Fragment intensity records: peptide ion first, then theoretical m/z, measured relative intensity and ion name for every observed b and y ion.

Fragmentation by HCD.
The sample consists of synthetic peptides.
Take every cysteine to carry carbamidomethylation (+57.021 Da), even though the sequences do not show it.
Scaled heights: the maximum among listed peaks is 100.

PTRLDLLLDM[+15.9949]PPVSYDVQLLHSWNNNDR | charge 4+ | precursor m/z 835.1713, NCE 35
175.12 [80] = y1
199.11 [8] = b2
292.16 [13] = b5²⁺
348.71 [16] = b6²⁺
355.21 [17] = b3
404.19 [5] = y3
405.25 [13] = b7²⁺
461.79 [8] = b8²⁺
468.29 [5] = b4
518.23 [18] = y4
519.30 [33] = b9²⁺
521.73 [17] = y8²⁺
578.27 [7] = y9²⁺
583.32 [70] = b5
632.27 [21] = y5
696.40 [72] = b6
718.68 [6] = y18³⁺
748.37 [9] = y12²⁺
809.49 [85] = b7
818.35 [35] = y6
905.39 [80] = y7
922.57 [15] = b8
930.93 [19] = y15²⁺
971.50 [5] = b17²⁺
980.47 [7] = y16²⁺
1029.00 [17] = y17²⁺
1037.60 [100] = b9
1042.44 [76] = y8
1077.52 [26] = y18²⁺
1155.53 [36] = y9
1184.63 [28] = b10
1268.61 [25] = y10
1396.67 [16] = y11
1467.74 [5] = b25²⁺
1495.74 [9] = y12
1610.77 [6] = y13
1860.86 [6] = y15

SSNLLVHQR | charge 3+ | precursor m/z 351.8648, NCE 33
175.07 [13] = b2
175.12 [60] = y1
220.62 [26] = y3²⁺
289.11 [2] = b3
303.18 [29] = y2
326.70 [7] = y5²⁺
383.24 [10] = y6²⁺
440.24 [81] = y3
440.24 [81] = b8²⁺
539.30 [100] = y4
652.39 [62] = y5
765.47 [10] = y6

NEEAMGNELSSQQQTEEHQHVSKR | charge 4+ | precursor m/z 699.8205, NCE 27
244.09 [38] = b2
313.69 [2] = y5²⁺
373.14 [19] = b3
390.25 [4] = y3
444.17 [17] = b4
489.31 [2] = y4
502.92 [2] = y12³⁺
545.60 [3] = y13³⁺
574.62 [6] = y14³⁺
575.21 [5] = b5
575.29 [5] = y9²⁺
603.63 [9] = y15³⁺
625.82 [13] = y10²⁺
632.23 [3] = b6
641.32 [7] = y16³⁺
684.33 [4] = y17³⁺
689.84 [15] = y11²⁺
741.36 [15] = y19³⁺
746.28 [5] = b7
753.87 [23] = y12²⁺
785.04 [14] = y20³⁺
808.72 [13] = y21³⁺
817.90 [16] = y13²⁺
851.73 [11] = y22³⁺
861.42 [34] = y14²⁺
875.32 [21] = b8
904.94 [100] = y15²⁺
961.48 [24] = y16²⁺
988.40 [3] = b9
1026.00 [6] = y17²⁺
1111.53 [9] = y19²⁺

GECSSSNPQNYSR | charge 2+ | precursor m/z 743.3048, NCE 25
175.12 [4] = y1
187.07 [4] = b2
262.15 [16] = y2
347.10 [17] = b3
425.21 [14] = y3
434.13 [5] = b4
521.17 [4] = b5
539.26 [12] = y4
608.20 [4] = b6
650.27 [33] = y11²⁺
667.32 [4] = y5
714.79 [1] = y12²⁺
722.24 [13] = b7
764.37 [100] = y6
819.29 [1] = b8
878.41 [22] = y7
947.35 [4] = b9
965.44 [23] = y8
1052.48 [19] = y9
1061.40 [3] = b10
1139.51 [20] = y10
1224.46 [4] = b11
1299.54 [4] = y11
1311.49 [1] = b12

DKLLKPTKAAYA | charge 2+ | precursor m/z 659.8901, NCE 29
244.13 [47] = b2
253.12 [54] = y2
324.16 [6] = y3
357.21 [63] = b3
395.19 [4] = y4
425.25 [3] = y8²⁺
462.80 [2] = b8²⁺
470.30 [67] = b4
498.32 [15] = b9²⁺
523.29 [7] = y5
533.83 [59] = b10²⁺
538.33 [18] = y10²⁺
598.39 [36] = b5
602.38 [35] = y11²⁺
615.37 [89] = b11²⁺
721.39 [100] = y7
796.49 [3] = b7
849.48 [55] = y8
924.59 [8] = b8
962.57 [33] = y9
995.62 [13] = b9
1066.66 [26] = b10
1075.65 [22] = y10

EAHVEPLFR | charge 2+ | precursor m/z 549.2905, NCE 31
175.12 [19] = y1
201.09 [6] = b2
338.15 [39] = b3
437.21 [13] = b4
449.25 [100] = y7²⁺
484.77 [15] = y8²⁺
532.32 [46] = y4
566.26 [9] = b5
661.37 [61] = y5
760.44 [60] = y6

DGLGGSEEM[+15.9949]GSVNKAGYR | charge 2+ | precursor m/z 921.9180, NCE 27
175.12 [14] = y1
395.20 [20] = y3
400.18 [5] = b5
466.24 [27] = y4
594.34 [12] = y5
678.81 [10] = y12²⁺
708.38 [21] = y6
722.33 [8] = y13²⁺
745.30 [7] = b8
750.84 [17] = y14²⁺
779.35 [64] = y15²⁺
807.45 [9] = y7
835.89 [16] = y16²⁺
864.40 [100] = y17²⁺
892.34 [5] = b9
894.48 [10] = y8
951.50 [27] = y9
1036.39 [5] = b11
1098.54 [19] = y10
1227.58 [17] = y11
1356.62 [7] = y12
1448.63 [6] = b15
1500.67 [4] = y14
1557.70 [10] = y15
1668.72 [6] = b17

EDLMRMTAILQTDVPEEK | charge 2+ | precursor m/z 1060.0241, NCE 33
147.11 [4] = y1
276.16 [24] = y2
405.20 [4] = y3
502.25 [100] = y4
601.32 [21] = y5
937.99 [4] = y16²⁺
948.43 [5] = b8
1061.51 [69] = b9
1174.60 [5] = b10
1302.65 [5] = b11
1518.73 [25] = b13
1617.80 [16] = b14

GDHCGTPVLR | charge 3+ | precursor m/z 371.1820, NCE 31
173.06 [3] = b2
175.12 [44] = y1
242.67 [45] = y4²⁺
288.20 [43] = y2
310.11 [10] = b3
314.61 [3] = b6²⁺
387.27 [52] = y3
470.15 [6] = b4
484.32 [100] = y4
527.17 [9] = b5
628.21 [3] = b6

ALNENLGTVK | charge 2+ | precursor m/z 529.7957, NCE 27
147.11 [4] = y1
185.13 [26] = b2
246.18 [3] = y2
299.17 [5] = b3
347.23 [3] = y3
380.71 [1] = y7²⁺
404.25 [10] = y4
428.21 [2] = b4
437.74 [13] = y8²⁺
494.28 [8] = y9²⁺
517.33 [7] = y5
542.26 [1] = b5
631.38 [17] = y6
655.34 [1] = b6
712.36 [1] = b7
760.42 [21] = y7
874.46 [100] = y8
912.48 [1] = b9
987.55 [1] = y9

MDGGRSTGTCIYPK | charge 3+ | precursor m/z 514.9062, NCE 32
147.11 [9] = y1
244.17 [72] = y2
247.07 [10] = b2
407.23 [16] = y3
648.82 [66] = y12²⁺
680.34 [5] = y5
706.34 [100] = y13²⁺
762.32 [1] = b8
781.39 [1] = y6
838.41 [2] = y7
939.46 [2] = y8
1026.49 [2] = y9

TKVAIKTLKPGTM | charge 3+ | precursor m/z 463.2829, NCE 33
150.06 [73] = y1
230.15 [39] = b2
251.11 [13] = y2
308.13 [2] = y3
321.22 [3] = b6²⁺
329.22 [17] = b3
371.74 [3] = b7²⁺
374.21 [2] = y7²⁺
400.26 [24] = b4
405.18 [100] = y4
438.25 [27] = y8²⁺
494.80 [10] = y9²⁺
513.34 [30] = b5
530.32 [17] = y10²⁺
533.28 [40] = y5
569.37 [2] = b11²⁺
579.85 [57] = y11²⁺
619.90 [2] = b12²⁺
641.43 [7] = b6
643.90 [13] = y12²⁺
646.36 [31] = y6
747.41 [53] = y7
875.50 [20] = y8
988.59 [4] = y9
1059.62 [1] = y10

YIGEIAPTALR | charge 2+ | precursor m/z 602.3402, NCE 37
175.12 [15] = y1
277.15 [16] = b2
279.17 [2] = y5²⁺
288.20 [2] = y2
314.69 [1] = y6²⁺
334.18 [9] = b3
359.24 [2] = y3
460.29 [2] = y4
463.22 [4] = b4
557.34 [36] = y5
628.38 [38] = y6
741.46 [32] = y7
870.50 [7] = y8
927.53 [100] = y9
1040.61 [5] = y10

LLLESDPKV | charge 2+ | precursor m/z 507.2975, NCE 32
118.09 [7] = y1
227.18 [44] = b2
246.18 [9] = y2
340.26 [5] = b3
343.23 [100] = y3
394.21 [1] = y7²⁺
458.26 [2] = y4
469.30 [1] = b4
545.29 [13] = y5
671.36 [2] = b6
674.34 [21] = y6
787.42 [66] = y7
900.50 [15] = y8